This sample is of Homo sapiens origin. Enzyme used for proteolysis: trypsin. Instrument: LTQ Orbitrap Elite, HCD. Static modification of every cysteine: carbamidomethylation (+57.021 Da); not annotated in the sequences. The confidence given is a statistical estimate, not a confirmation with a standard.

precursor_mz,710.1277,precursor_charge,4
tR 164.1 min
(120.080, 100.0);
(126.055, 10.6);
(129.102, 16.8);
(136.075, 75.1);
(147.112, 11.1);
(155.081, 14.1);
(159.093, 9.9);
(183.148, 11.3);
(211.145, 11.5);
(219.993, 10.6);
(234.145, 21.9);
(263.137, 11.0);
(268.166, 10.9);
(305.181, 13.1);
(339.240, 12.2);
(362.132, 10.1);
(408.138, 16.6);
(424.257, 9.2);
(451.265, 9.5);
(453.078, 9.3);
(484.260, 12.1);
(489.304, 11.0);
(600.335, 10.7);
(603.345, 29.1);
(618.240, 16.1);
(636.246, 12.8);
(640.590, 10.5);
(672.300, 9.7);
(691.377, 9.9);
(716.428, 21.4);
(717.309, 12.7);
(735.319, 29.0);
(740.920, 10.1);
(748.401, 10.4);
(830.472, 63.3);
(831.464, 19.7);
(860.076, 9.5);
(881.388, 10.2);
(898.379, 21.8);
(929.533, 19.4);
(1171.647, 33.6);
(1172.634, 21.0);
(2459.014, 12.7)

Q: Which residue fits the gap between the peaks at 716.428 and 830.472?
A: Delta = 114.044; match: asparagine (N) (residue mass 114.043).

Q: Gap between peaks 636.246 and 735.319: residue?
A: The difference is 99.073, which corresponds to valine (V), residue mass 99.068.

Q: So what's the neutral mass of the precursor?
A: In daltons, 2836.482, from (m/z − 1.00728) × 4.

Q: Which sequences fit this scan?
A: EDYLDVYVFGVGPLVNQVNINALASK
Probability correct: 90%
Not ruled out: none

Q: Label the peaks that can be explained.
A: 120.080 is immonium F, 129.102 is y(1)-H2O, 136.075 is immonium Y, 147.112 is y(1), 155.081 is GP internal, 183.148 is PL-CO internal, 211.145 is PL internal, 234.145 is y(2), 263.137 is VY internal, 268.166 is GPL internal, 305.181 is y(3), 408.138 is b(3), 424.257 is PLVN internal, 489.304 is y(5), 603.345 is y(6), 618.240 is b(5)-H2O, 636.246 is b(5), 716.428 is y(7), 717.309 is b(6)-H2O, 735.319 is b(6), 740.920 is y(14)^2, 830.472 is y(8), 898.379 is b(7), 929.533 is y(9), 1171.647 is y(11)

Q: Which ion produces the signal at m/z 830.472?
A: Assignment for m/z 830.472: y(8), i.e. the last 8 residues (NINALASK), charge 1+.